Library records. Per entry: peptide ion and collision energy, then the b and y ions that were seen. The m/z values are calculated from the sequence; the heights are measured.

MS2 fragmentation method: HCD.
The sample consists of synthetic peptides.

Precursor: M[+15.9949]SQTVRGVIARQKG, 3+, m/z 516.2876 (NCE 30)
235.07 ... 0.216 b2
336.71 ... 0.108 y6 2+
363.13 ... 0.081 b3
388.69 ... 0.081 b7 2+
488.29 ... 0.054 y4
492.81 ... 0.189 y9 2+
542.34 ... 0.216 y10 2+
559.33 ... 0.216 y5
592.86 ... 0.865 y11 2+
656.89 ... 1.000 y12 2+
672.42 ... 0.297 y6
700.41 ... 0.973 y13 2+
776.37 ... 0.054 b7
828.51 ... 0.054 y8
875.44 ... 0.054 b8

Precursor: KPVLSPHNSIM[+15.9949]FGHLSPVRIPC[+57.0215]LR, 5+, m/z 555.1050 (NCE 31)
175.12 ... 0.312 y1
226.15 ... 0.125 b2
288.20 ... 0.062 y2
325.22 ... 0.031 b3
337.54 ... 0.062 y8 3+
380.23 ... 0.156 b7 2+
437.25 ... 0.094 b8 2+
438.31 ... 0.031 b4
449.93 ... 0.312 y11 3+
468.93 ... 0.094 y12 3+
480.77 ... 0.125 b9 2+
505.80 ... 0.344 y8 2+
517.96 ... 0.062 y13 3+
521.27 ... 0.094 b14 3+
525.34 ... 0.156 b5
545.29 ... 0.188 y4
549.32 ... 1.000 y9 2+
566.97 ... 0.156 y14 3+
604.66 ... 0.094 y15 3+
605.86 ... 1.000 y10 2+
610.83 ... 0.125 b11 2+
633.67 ... 0.250 y16 3+
653.35 ... 0.062 b18 3+
658.37 ... 0.188 y5
671.69 ... 0.281 y17 3+
674.39 ... 0.406 y11 2+
684.36 ... 0.094 b12 2+
702.90 ... 0.406 y12 2+
705.38 ... 0.062 b19 3+
712.87 ... 0.062 b13 2+
717.38 ... 0.406 y18 3+
749.73 ... 0.500 y19 3+
776.43 ... 0.469 y13 2+
778.74 ... 0.219 y20 3+
781.40 ... 0.062 b14 2+
816.43 ... 0.281 y21 3+
849.45 ... 0.125 y22 3+
849.95 ... 0.250 y14 2+
906.49 ... 0.062 y15 2+
950.01 ... 0.125 y16 2+
1007.03 ... 0.156 y17 2+

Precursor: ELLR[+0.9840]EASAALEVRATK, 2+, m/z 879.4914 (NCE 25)
147.11 ... 0.050 y1
243.13 ... 0.350 b2
248.16 ... 0.070 y2
319.20 ... 0.060 y3
356.22 ... 0.220 b3
475.30 ... 0.330 y4
513.30 ... 0.150 b4
574.37 ... 0.310 y5
642.35 ... 0.080 b5
701.89 ... 0.540 y13 2+
703.41 ... 0.510 y6
713.38 ... 0.040 b6
758.43 ... 0.630 y14 2+
806.44 ... 0.190 b15 2+
814.97 ... 0.170 y15 2+
816.49 ... 0.380 y7
887.53 ... 0.710 y8
942.49 ... 0.140 b9
958.57 ... 0.440 y9
1045.60 ... 0.660 y10
1116.64 ... 0.820 y11
1184.62 ... 0.050 b11
1245.68 ... 1.000 y12
1402.76 ... 0.150 y13

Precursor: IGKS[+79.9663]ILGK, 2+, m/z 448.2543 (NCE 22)
147.11 ... 0.490 y1
171.11 ... 0.200 b2
204.13 ... 0.660 y2
299.21 ... 0.120 b3
317.22 ... 0.210 y3
363.20 ... 0.320 y6 2+
391.71 ... 0.690 y7 2+
430.30 ... 0.100 y4
579.29 ... 0.050 b5
597.30 ... 0.210 y5
692.37 ... 0.210 b6
725.40 ... 0.200 y6
782.42 ... 1.000 y7

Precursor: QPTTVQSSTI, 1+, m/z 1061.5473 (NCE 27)
527.28 ... 1.000 b5
535.27 ... 0.839 y5
655.34 ... 0.548 b6
742.37 ... 0.226 b7
829.41 ... 0.323 b8

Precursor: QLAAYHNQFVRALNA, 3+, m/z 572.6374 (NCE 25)
204.10 ... 0.160 y2
242.15 ... 0.190 b2
313.19 ... 0.050 b3
317.18 ... 0.010 y3
388.22 ... 0.010 y4
399.70 ... 0.040 b7 2+
463.73 ... 0.010 b8 2+
516.78 ... 0.020 y9 2+
544.32 ... 0.140 y5
585.31 ... 0.220 y10 2+
643.39 ... 0.200 y6
666.84 ... 0.330 y11 2+
702.36 ... 0.340 y12 2+
737.88 ... 1.000 y13 2+
756.91 ... 0.020 b13 2+
790.46 ... 0.170 y7
794.42 ... 0.110 y14 2+
798.39 ... 0.020 b7
813.93 ... 0.020 b14 2+
918.52 ... 0.070 y8
1032.56 ... 0.090 y9

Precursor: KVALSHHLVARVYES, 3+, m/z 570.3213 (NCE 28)
106.05 ... 0.057 y1
228.17 ... 0.057 b2
387.22 ... 0.171 b7 2+
443.77 ... 0.200 b8 2+
493.30 ... 0.057 b9 2+
537.29 ... 0.314 y9 2+
605.82 ... 0.057 y10 2+
636.38 ... 0.143 b6
649.34 ... 0.114 y11 2+
705.88 ... 0.086 y12 2+
724.36 ... 0.143 y6
741.40 ... 1.000 y13 2+
773.44 ... 0.029 b7
790.93 ... 0.571 y14 2+
802.46 ... 0.057 b14 2+
823.43 ... 0.343 y7
936.51 ... 0.257 y8
1073.57 ... 0.057 y9